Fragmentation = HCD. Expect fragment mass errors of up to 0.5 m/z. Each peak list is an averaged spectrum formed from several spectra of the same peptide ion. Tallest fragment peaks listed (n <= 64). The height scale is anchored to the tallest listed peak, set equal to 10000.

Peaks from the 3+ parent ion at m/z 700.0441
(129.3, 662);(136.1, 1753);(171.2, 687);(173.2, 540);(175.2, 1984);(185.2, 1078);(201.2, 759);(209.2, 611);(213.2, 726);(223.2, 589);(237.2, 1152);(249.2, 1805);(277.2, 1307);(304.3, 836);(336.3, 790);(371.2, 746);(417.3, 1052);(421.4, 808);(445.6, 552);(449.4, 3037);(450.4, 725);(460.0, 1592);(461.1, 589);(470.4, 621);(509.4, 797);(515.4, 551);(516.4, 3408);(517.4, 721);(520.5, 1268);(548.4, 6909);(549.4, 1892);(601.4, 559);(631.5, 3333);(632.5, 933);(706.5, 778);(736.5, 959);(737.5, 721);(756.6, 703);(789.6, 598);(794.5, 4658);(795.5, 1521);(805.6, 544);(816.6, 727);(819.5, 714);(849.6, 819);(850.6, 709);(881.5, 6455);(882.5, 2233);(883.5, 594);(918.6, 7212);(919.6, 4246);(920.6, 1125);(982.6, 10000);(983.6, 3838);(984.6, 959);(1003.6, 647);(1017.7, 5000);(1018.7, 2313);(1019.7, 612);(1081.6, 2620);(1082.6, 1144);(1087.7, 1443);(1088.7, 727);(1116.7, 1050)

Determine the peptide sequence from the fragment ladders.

The 3+ precursor ion, m/z 700.0441, has neutral mass 2097.110 Da.

y ladder as read from the C-terminus, with water plus a proton (19.018) as the base:
y1 175.2: +156.2 = R
y2 304.3: +129.1 = E
y3 417.3: +113.0 = L/I
y4 516.4: +99.1 = V
y5 631.5: +115.1 = D
y6 794.5: +163.0 = Y
y7 881.5: +87.0 = S
y8 982.6: +101.1 = T
y9 1081.6: +99.0 = V
From the last y ion up to MH+: 1016.5 = a gap, not read here

Stepping through the b ions from the N-terminus, beginning from a proton (1.007):
b2 213.2: +212.2 = a gap that may be D + P, or L/I + V (this step gives no order)
b4 449.4: +236.2 = a gap that may be H + V (this step gives no order)
b5 548.4: +99.0 = V
b 789.6: +241.2 = a gap that may be K/Q + L/I (this step gives no order)
b 918.6: +129.0 = E
b 1017.7: +99.1 = V
b 1116.7: +99.0 = V

Putting the steps together: (212.2 Da)(236.2 Da)V(241.2 Da)EVVTSYDVLER. This is not a full sequence. L = Leu or Ile.

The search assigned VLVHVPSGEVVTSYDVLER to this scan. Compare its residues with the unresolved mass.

- VL: calculated 212.152, observed 212.2
- VH: calculated 236.127, observed 236.2
- PSG: calculated 241.106, observed 241.2
Total: 2097.111 Da calculated, 2097.110 Da from the precursor.

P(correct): 0.99
Fragment matches: y1 (175.2); y2 (304.3); y3 (417.3); y3++ (209.2); y4 (516.4); y5 (631.5); y6 (794.5); y7 (881.5); y8 (982.6); y9 (1081.6); b2 (213.2); b4 (449.4); b5 (548.4); b8 (789.6); b9 (918.6); b9++ (460.0); b10 (1017.7); b10++ (509.4); b11 (1116.7); y15-H2O++ (816.6); a2 (185.2); a4 (421.4); a5 (520.5); imm Y (136.1); b4 13C (450.4); y4 13C (517.4); b5 13C (549.4); y5 13C (632.5); y6 13C (795.5); y7 13C (882.5); b9 13C (919.6); y8 13C (983.6); b10 13C (1018.7); y9 13C (1082.6)